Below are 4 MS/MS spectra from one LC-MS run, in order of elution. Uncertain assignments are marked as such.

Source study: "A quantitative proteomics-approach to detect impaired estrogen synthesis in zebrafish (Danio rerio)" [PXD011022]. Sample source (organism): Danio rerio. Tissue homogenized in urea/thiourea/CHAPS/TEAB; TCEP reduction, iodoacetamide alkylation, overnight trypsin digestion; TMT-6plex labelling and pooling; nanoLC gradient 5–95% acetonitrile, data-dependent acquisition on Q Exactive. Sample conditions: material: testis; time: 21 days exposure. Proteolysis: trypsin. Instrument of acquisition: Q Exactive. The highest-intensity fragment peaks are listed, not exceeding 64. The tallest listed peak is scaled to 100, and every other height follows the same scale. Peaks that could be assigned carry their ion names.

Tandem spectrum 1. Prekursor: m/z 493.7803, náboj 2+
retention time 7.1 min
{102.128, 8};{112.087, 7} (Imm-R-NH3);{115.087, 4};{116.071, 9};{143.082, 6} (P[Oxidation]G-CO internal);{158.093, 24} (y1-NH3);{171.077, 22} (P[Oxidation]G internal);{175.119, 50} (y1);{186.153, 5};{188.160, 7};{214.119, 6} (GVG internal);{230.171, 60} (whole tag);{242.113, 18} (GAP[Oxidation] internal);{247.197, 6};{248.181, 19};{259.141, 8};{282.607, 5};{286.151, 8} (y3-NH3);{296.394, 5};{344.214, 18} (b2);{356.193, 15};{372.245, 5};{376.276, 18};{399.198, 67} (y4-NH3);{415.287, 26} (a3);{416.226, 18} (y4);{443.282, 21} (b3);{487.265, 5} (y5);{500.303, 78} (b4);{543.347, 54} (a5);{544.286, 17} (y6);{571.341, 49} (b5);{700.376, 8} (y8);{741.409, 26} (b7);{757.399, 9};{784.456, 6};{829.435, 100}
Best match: [TMT6plex]-GGVGAP[Oxidation]GAR [moderate]
Neutral mass: 985.546 Da

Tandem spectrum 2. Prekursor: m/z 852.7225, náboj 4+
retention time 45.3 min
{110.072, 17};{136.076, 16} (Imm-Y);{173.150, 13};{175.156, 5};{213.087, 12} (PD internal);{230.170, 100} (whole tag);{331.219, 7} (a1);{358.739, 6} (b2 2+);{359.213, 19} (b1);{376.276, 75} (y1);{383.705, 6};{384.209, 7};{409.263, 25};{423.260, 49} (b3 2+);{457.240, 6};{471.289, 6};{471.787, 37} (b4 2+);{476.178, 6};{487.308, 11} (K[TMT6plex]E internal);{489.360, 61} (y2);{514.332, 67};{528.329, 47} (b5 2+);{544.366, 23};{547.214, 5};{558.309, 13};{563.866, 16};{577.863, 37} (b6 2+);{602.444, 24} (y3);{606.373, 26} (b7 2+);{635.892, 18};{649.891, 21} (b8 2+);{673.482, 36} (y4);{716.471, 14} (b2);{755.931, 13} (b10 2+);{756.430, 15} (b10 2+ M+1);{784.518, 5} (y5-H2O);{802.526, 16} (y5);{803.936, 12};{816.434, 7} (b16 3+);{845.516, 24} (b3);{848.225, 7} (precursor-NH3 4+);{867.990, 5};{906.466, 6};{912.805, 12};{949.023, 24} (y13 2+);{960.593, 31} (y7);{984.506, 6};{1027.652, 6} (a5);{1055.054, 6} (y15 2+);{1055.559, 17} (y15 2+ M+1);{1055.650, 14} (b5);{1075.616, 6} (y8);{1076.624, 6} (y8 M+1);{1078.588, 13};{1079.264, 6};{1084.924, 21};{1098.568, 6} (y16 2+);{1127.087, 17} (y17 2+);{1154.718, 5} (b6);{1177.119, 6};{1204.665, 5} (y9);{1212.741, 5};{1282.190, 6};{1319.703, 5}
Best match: [TMT6plex]-EK[TMT6plex]EPIVGSPDYGK[TMT6plex]DEDSAEALLK[TMT6plex] selected as M+1 [very high]
Cleavages seen: 17 of 22
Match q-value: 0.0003
From protein: Spectrin alpha chain, non-erythrocytic 1 (sptan1, A0A8M9PQF2)
Neutral mass: 3406.861 Da (M+1 peak)
Residues the ladder does not order: P9-D10, Y11-D14, S17-A18

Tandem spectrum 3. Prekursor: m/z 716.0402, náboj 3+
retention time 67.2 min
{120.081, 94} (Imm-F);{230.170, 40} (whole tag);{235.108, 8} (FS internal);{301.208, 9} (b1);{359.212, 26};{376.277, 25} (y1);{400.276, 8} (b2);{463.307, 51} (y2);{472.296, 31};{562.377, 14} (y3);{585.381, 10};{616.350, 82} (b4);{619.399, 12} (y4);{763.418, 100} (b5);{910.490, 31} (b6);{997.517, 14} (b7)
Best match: [TMT6plex]-AVSEFFSSSC[Carbamidomethyl]VPGVSK[TMT6plex] [very high]
Cleavages seen: 10 of 15
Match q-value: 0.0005
From protein: Serotransferrin (tfa, B8JL43)
Neutral mass: 2145.099 Da
Residues the ladder does not order: S3-E4, S8-P12

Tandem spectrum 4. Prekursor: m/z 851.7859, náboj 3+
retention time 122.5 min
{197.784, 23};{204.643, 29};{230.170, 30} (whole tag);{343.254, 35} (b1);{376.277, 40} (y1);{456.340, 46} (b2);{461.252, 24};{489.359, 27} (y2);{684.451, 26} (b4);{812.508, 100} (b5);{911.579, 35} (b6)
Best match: [TMT6plex]-ILLDQVEEAVGDFDEC[Carbamidomethyl]IK[TMT6plex] selected as M+2 [high]
Cleavages seen: 7 of 17
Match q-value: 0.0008
From protein: Mitochondrial import receptor subunit TOM70 (tomm70a, Q6PBY6)
Neutral mass: 2552.336 Da (M+2 peak)
Residues the ladder does not order: L3-D4, E7-C16